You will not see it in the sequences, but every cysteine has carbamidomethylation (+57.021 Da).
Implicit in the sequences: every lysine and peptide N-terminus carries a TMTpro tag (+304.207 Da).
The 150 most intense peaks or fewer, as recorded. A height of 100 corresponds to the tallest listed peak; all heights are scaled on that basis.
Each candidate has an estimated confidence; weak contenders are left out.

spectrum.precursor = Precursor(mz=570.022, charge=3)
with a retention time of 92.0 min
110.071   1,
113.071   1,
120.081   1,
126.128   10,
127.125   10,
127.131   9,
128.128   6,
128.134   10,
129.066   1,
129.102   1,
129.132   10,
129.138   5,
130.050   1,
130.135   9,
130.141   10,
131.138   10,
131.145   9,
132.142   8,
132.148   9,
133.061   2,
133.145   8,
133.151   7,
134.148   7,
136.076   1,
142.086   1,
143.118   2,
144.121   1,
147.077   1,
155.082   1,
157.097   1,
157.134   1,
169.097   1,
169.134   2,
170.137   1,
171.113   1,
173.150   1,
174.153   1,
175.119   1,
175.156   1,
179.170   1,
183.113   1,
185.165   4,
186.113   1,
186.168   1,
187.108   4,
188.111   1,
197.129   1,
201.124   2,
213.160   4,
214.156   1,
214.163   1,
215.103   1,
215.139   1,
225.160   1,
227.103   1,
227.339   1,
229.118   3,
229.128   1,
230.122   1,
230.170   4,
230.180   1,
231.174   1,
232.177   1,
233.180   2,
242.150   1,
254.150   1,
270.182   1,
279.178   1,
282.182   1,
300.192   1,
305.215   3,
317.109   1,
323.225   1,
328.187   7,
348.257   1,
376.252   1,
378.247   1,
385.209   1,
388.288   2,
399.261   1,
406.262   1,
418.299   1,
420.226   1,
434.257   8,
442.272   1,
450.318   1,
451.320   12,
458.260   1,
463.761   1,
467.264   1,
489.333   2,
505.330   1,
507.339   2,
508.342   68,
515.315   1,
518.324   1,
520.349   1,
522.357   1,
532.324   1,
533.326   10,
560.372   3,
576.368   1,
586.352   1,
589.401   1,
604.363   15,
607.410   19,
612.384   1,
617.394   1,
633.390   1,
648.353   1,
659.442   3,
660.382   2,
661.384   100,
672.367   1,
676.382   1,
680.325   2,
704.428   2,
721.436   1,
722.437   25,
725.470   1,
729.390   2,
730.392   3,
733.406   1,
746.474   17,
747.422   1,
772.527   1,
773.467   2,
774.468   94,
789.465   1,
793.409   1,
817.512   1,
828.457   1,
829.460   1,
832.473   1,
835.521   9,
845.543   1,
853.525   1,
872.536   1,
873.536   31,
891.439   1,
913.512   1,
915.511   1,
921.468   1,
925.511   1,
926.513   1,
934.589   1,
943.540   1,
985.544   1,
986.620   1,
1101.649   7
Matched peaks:
- b4, 661.38
- b5, 774.47
- y2, 508.34
- b6, 873.54
- y4, 722.44
- y3, 607.41
- a5, 746.47
- b3, 604.36
- y1, 451.32
- reporter ion, 126.13
- reporter ion, 128.13
- b2, 533.33
- reporter ion, 131.14
- reporter ion, 127.13
- reporter ion, 129.13
- reporter ion, 130.14
- reporter ion, 127.13
- reporter ion, 130.14
- reporter ion, 131.15
- y5, 835.52
- reporter ion, 132.15
- b1, 434.26
- reporter ion, 133.15
- reporter ion, 132.14
- reporter ion, 134.15
- int(VLD), 328.19
- reporter ion, 133.15
- b8, 1101.65
- reporter ion, 128.13
- reporter ion, 129.14
- int(IV-CO), 185.17
- int(DV-CO), 187.11
- int(IV), 213.16
- int(LD), 229.12
- cleaved tag, 305.22
- int(LD-CO), 201.12
- int(VA-CO), 143.12
- y4-H2O, 704.43
- a1, 406.26
- a2, 505.33
- a6, 845.54
- b7, 986.62
- b3-H2O, 586.35
- b2-H2O, 515.32
- y5-H2O, 817.51
- y6, 934.59
- a4, 633.39
- a3, 576.37
- int(DV), 215.10
- int(GIV), 270.18
- int(VA), 171.11
- int(VG), 157.10
- int(IV-CO) 13C, 186.17
- int(DV-CO) 13C, 188.11
- y3-H2O, 589.40
- int(IV) 13C, 214.16
- int(LD) 13C, 230.12
- int(AGI), 242.15
- int(AG), 129.07
- int(LDVG), 385.21
- int(VG-CO), 129.10
- int(VA-CO) 13C, 144.12
Best match: EVAGIVLDVGK
Conf.: very strong
Lower-ranked matches: none found
Theoretical neutral mass: 1707.0428 Da; Explained intensity: 91%; Measured neutral mass: 1707.044 Da; Order not shown by the fragments: none

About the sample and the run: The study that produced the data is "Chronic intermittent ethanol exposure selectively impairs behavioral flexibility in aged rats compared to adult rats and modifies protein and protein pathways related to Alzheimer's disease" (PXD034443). This one is from Rattus norvegicus. Recorded for this sample: material: hippocampus; time: young adult (8 weeks old at start); tmt mix: ethanol gavage and water gavage rats; fraction: 5. Peptides were produced with trypsin as the protease. Tandem mass spectra were obtained on Q Exactive HF.